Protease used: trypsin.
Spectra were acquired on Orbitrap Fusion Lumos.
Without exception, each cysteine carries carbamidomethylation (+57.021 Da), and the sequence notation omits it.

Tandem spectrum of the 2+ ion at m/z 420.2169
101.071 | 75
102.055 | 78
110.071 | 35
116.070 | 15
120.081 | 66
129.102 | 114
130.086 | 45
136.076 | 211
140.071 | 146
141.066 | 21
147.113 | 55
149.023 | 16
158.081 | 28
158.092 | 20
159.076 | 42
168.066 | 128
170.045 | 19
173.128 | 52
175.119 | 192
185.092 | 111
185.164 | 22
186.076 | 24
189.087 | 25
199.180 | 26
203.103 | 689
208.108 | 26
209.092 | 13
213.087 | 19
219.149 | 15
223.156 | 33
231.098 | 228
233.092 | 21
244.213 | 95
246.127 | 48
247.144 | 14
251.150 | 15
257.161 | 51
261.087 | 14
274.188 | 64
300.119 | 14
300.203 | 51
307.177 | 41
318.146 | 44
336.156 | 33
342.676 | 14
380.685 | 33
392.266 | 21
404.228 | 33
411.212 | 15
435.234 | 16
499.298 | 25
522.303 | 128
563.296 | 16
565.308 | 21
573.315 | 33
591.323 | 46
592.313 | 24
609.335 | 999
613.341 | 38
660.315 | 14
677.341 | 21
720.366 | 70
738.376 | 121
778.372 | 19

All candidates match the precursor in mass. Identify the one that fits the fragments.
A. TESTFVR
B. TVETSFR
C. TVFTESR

A. The b and y ions that match come to 6 for A, 2 for B and 2 for C.

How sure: high
Fragment assignments:
- y5, 609.335
- a2, 203.103
- b2, 231.098
- y1, 175.119
- y4, 522.303
- y6, 738.376
- imm. E, 102.055
- y6-H2O, 720.366
- imm. F, 120.081
- y2, 274.188
- y2-NH3, 257.161
- y5-H2O, 591.323
- internal-STF-H2O, 318.146
- internal-STF, 336.156
- y3-NH3, 404.228
- internal-ST, 189.087
- y5-NH3, 592.313
- y1-NH3, 158.092
- b2-H2O, 213.087
- prec-H2O++, 411.212
- internal-FV-CO, 219.149
- internal-FV, 247.144
- b3-H2O, 300.119